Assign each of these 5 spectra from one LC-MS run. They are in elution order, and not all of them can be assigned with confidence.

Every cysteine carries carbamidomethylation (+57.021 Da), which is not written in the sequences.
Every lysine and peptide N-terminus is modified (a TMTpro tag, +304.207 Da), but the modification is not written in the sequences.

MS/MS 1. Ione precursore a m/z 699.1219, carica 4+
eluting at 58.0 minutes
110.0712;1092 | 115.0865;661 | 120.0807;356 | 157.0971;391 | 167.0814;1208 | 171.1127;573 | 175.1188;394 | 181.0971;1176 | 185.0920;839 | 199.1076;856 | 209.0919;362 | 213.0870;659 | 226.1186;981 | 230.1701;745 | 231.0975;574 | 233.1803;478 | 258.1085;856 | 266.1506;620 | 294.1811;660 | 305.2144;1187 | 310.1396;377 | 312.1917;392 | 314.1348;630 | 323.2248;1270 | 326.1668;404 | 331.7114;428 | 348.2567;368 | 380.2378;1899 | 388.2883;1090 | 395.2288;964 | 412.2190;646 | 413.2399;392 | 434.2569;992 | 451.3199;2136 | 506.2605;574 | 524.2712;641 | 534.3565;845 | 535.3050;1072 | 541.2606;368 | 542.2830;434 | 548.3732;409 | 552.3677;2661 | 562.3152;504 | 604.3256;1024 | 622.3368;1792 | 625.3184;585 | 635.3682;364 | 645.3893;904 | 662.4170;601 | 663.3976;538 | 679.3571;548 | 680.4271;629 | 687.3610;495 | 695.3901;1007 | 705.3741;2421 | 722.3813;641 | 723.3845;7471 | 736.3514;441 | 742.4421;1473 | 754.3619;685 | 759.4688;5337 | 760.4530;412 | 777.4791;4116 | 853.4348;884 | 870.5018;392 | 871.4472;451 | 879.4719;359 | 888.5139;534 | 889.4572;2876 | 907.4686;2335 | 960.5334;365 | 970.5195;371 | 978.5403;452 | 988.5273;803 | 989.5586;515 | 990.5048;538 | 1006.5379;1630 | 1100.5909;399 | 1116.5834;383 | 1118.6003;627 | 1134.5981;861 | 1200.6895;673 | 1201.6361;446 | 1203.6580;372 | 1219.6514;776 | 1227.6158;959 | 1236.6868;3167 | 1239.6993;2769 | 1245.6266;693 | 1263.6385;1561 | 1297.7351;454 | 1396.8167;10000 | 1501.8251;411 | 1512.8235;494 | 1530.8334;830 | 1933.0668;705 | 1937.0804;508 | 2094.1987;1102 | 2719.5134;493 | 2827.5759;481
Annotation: none
Rank 1: unassigned

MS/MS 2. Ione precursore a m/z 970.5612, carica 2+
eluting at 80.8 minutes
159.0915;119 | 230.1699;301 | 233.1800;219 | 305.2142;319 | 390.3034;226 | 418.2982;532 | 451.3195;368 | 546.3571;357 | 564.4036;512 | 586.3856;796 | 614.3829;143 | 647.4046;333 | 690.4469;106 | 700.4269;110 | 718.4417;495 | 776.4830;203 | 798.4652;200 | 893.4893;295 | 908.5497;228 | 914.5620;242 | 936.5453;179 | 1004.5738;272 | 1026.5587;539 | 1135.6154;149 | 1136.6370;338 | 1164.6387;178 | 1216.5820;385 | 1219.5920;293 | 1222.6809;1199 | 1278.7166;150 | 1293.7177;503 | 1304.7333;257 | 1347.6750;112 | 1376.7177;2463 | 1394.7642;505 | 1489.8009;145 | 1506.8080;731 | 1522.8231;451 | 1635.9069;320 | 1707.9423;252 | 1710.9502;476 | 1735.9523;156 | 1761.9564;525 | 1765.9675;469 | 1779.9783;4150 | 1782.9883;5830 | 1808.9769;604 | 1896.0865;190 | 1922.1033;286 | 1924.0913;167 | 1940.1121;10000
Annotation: none
Rank 1: no confident match

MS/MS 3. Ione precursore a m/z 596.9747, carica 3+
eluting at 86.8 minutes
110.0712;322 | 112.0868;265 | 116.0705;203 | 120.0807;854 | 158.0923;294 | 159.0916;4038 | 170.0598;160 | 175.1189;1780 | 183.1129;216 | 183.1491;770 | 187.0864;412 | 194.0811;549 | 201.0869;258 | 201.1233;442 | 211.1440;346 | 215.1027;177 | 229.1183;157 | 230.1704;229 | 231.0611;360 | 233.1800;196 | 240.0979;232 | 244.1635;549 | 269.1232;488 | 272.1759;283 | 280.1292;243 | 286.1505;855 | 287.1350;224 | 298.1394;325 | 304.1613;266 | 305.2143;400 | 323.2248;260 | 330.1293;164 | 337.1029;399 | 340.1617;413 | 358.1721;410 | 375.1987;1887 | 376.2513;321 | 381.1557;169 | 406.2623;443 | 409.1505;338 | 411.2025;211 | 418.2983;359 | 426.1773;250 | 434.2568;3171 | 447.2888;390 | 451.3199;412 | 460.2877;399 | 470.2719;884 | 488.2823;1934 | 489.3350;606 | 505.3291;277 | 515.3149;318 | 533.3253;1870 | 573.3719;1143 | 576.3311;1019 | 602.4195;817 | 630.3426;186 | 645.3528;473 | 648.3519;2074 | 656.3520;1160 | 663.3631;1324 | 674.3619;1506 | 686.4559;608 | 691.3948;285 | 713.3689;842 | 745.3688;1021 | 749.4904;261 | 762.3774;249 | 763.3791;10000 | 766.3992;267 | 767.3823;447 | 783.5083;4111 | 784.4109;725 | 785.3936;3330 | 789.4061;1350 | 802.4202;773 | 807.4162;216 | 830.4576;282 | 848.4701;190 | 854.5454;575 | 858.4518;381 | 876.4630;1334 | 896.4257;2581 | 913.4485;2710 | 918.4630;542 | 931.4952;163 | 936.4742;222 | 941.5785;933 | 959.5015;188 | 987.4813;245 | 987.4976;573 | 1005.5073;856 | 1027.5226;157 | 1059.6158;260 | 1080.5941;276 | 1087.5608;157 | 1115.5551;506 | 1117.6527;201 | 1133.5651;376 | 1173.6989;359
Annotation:
m/z 175.1189: y1 +R
m/z 304.1613: y2 +E
m/z 375.1987: y3 +A
m/z 488.2823: y4 +I
m/z 674.3619: y5 +W
m/z 802.4202: y6 +Q
m/z 913.4485: y7 +E[-18.0106]
m/z 434.2568: b1 +E
m/z 533.3253: b2 +V
m/z 648.3519: b3 +D
m/z 763.3791: b4 +D
m/z 876.4630: b5 +L
m/z 987.4976: b6 +E[-18.0106]
m/z 1115.5551: b7 +Q
m/z 158.0923: y1-NH3
m/z 286.1505: y2-H2O
m/z 287.1350: y2-NH3
m/z 358.1721: y3-NH3
m/z 470.2719: y4-H2O
m/z 656.3520: y5-H2O
m/z 784.4109: y6-H2O
m/z 785.3936: y6-NH3
m/z 896.4257: y7-NH3
m/z 515.3149: b2-H2O
m/z 630.3426: b3-H2O
m/z 745.3688: b4-H2O
m/z 858.4518: b5-H2O
m/z 406.2623: a1
m/z 505.3291: a2
m/z 848.4701: a5
m/z 959.5015: a6
m/z 1087.5608: a7
m/z 201.0869: internal AE
m/z 201.1233: internal DL-CO
m/z 215.1027: internal VD
m/z 229.1183: internal DL
m/z 231.0611: internal DD
m/z 240.0979: internal E[-18.0106]Q
m/z 330.1293: internal VDD
m/z 426.1773: internal E[-18.0106]QW
m/z 112.0868: imm. R-NH3
m/z 159.0916: imm. W
m/z 305.2143: intact tag
Rank 1: EVDDLE[-18.0106]QWIAER
Match confidence: 75%
Could also be: none in contention

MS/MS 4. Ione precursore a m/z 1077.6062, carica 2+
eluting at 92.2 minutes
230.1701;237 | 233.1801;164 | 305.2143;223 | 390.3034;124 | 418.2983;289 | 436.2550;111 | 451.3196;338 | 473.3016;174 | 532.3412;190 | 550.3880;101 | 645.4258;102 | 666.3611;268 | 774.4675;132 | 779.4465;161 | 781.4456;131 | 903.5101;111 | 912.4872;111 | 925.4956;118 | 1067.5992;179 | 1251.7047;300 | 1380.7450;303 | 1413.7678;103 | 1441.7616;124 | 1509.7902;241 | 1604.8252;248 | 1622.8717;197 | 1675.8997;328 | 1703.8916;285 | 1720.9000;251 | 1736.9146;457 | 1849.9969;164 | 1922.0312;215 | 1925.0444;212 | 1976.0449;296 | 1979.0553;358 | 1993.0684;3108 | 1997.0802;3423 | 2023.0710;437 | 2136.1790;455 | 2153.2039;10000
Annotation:
m/z 451.3196: y1 +K
m/z 550.3880: y2 +V
m/z 1380.7450: y8
m/z 1509.7902: y9 +E
m/z 1622.8717: y10 +L
m/z 1736.9146: y11 +N
m/z 418.2983: b1 +L
m/z 532.3412: b2 +N
m/z 645.4258: b3 +L
m/z 774.4675: b4 +E
m/z 925.4956: b5 +E[+21.9819]
m/z 1441.7616: b9
m/z 1604.8252: b10 +Y
m/z 1703.8916: b11 +V
m/z 390.3034: a1
m/z 1413.7678: a9
m/z 1675.8997: a11
m/z 305.2143: intact tag
Rank 1: LNLEEFQQLYVK, carrying a sodium ion in place of a proton (+21.982 Da) at an undetermined site
Match confidence: 40%
Could also be: none in contention

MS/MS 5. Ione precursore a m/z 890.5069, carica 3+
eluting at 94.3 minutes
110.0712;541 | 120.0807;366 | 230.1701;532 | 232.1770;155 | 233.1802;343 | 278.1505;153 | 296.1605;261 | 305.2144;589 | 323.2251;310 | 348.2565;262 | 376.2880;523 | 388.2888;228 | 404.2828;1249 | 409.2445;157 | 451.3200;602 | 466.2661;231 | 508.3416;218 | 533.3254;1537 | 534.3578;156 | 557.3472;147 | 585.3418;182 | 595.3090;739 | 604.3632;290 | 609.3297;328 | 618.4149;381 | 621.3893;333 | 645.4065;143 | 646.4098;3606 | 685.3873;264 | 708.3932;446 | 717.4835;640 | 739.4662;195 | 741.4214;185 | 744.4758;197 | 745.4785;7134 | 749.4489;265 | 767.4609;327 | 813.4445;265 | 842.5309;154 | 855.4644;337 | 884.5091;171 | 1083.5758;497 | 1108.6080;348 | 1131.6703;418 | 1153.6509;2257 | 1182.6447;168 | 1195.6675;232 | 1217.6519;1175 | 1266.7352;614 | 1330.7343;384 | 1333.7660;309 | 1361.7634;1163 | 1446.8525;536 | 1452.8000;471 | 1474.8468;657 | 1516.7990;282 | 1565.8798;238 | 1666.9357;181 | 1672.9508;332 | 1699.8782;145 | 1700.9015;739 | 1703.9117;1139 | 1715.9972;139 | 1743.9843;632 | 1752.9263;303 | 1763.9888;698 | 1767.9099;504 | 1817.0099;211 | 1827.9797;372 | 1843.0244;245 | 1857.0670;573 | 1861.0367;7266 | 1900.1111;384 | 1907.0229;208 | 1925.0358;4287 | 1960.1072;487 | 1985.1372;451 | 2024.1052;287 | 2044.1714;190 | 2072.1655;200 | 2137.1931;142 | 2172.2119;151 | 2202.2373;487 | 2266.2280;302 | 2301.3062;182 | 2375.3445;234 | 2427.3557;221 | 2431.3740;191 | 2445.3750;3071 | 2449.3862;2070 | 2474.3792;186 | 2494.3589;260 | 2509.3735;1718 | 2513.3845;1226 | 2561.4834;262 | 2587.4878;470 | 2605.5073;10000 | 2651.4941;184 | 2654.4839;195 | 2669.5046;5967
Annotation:
m/z 451.3200: y1 +K
m/z 685.3873: y3 +SM[+15.9949]
m/z 813.4445: y4 +Q
m/z 1195.6675: y8
m/z 1516.7990: y11 +GE[+21.9819]I
m/z 1827.9797: y14 +PTL
m/z 1925.0358: y15 +P
m/z 2024.1052: y16 +V
m/z 2137.1931: y17 +L
m/z 2266.2280: y18 +E
m/z 404.2828: b1 +V
m/z 533.3254: b2 +E
m/z 646.4098: b3 +L
m/z 745.4785: b4 +V
m/z 842.5309: b5 +P
m/z 1361.7634: b10
m/z 1474.8468: b11 +I
m/z 1672.9508: b13 +PT
m/z 1743.9843: b14 +A
m/z 1857.0670: b15 +I
m/z 1985.1372: b16 +Q
m/z 2072.1655: b17 +S
m/z 534.3578: y2-CH4SO
m/z 621.3893: y3-CH4SO
m/z 749.4489: y4-CH4SO
m/z 1131.6703: y8-CH4SO
m/z 1452.8000: y11-CH4SO
m/z 1565.8798: y12-CH4SO
m/z 1666.9357: y13-CH4SO
m/z 1763.9888: y14-CH4SO
m/z 1861.0367: y15-CH4SO
m/z 1907.0229: y15-H2O
m/z 1960.1072: y16-CH4SO
m/z 2202.2373: y18-CH4SO
m/z 376.2880: a1
m/z 618.4149: a3
m/z 717.4835: a4
m/z 1333.7660: a10
m/z 1446.8525: a11
m/z 1715.9972: a14
m/z 2044.1714: a17
m/z 884.5091: parent-H2O 3+
m/z 2669.5046: parent
m/z 278.1505: internal PPT-H2O
m/z 296.1605: internal PPT
m/z 409.2445: internal PPTL
m/z 466.2661: internal PPTLG
m/z 305.2144: intact tag
Rank 1: VELVPPTLGEIPTAIQSM[+15.9949]K with a sodium ion in place of a proton (+21.982 Da) (unlocalised)
Match confidence: 90%
Could also be: none in contention

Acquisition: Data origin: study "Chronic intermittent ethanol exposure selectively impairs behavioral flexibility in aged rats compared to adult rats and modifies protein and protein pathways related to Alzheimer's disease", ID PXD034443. Sample origin: Rattus norvegicus. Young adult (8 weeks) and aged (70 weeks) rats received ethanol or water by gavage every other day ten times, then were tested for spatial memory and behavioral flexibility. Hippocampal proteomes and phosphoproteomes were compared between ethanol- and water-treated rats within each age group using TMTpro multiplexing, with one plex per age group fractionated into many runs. Recorded for this sample: material: hippocampus; time: aged (70 weeks old at start); tmt mix: ethanol gavage and water gavage rats; fraction: 11. The protease used was trypsin. MS used: Q Exactive HF.